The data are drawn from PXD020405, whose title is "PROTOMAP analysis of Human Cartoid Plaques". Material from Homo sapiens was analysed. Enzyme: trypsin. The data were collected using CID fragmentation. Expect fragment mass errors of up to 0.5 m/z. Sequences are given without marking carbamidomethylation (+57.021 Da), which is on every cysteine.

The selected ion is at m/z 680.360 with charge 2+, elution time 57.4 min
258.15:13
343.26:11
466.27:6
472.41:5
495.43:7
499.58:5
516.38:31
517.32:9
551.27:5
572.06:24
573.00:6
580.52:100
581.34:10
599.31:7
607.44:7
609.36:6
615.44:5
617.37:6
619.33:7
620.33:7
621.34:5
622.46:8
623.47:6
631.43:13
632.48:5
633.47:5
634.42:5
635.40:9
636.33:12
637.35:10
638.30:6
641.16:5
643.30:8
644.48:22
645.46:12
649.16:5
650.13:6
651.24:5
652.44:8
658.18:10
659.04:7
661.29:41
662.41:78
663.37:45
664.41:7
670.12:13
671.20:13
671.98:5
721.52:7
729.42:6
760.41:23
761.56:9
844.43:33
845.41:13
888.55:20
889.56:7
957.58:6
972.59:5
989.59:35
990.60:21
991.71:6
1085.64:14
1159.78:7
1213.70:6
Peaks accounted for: no assignments
Best candidate: unidentified